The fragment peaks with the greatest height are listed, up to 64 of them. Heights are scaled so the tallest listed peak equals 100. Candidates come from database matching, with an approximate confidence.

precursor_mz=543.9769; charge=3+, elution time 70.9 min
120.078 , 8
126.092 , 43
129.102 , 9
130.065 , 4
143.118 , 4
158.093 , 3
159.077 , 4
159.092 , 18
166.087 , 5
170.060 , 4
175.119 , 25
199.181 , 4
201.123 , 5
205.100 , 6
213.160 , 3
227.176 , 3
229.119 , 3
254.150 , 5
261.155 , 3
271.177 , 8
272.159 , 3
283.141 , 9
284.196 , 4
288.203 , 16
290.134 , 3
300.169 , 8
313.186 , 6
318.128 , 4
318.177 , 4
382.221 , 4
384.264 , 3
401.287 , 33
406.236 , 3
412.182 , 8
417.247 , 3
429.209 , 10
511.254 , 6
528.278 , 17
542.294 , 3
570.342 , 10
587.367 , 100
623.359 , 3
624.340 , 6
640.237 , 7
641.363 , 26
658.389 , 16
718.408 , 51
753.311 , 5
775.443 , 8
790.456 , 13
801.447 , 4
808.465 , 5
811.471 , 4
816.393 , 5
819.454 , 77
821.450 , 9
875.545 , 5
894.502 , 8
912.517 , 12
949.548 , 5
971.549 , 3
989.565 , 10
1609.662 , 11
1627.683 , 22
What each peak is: y1 = 175.119, y2 = 288.203, y3 = 401.287, y4 = 587.367, y5 = 718.408, y6 = 819.454, y7 = 989.565, b3 = 300.169, b4 = 429.209, b5 = 528.278, b6 = 641.363, b7 = 811.471, b7(2+) = 406.236, b8 = 912.517, y1-NH3 = 158.093, y2-NH3 = 271.177, y3-NH3 = 384.264, y4-NH3 = 570.342, y6-H2O = 801.447, y7-H2O = 971.549, b3-NH3 = 283.141, b4-NH3 = 412.182, b5-NH3 = 511.254, b6-NH3 = 624.340, b8-H2O = 894.502, int LL-CO = 199.181, int EV-CO = 201.123, int VL = 213.160, int LL = 227.176, int EV = 229.119, int K(ac)T-H2O = 254.150, int K(ac)T = 272.159, int LK(ac) = 284.196, int MW-CO = 290.134, int MW = 318.128, immonium K(ac)-NH3 = 126.092, immonium K(ac) = 143.118, immonium W = 159.092
Leading candidate: NGKEVLK(ac)TMWLLR, 0.90
Elemental formula: C74H124N20O19S
Monoisotopic mass: 1628.9072 Da
Mass error: +1.0 ppm
Bond coverage: 10 of 12
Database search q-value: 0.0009
Observed mass: 1628.909 Da
Residues whose order the peaks leave open: N1-K3

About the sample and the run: The study's record names Homo sapiens and Mus musculus. The proteins had been digested by trypsin. MS/MS acquired on Q Exactive.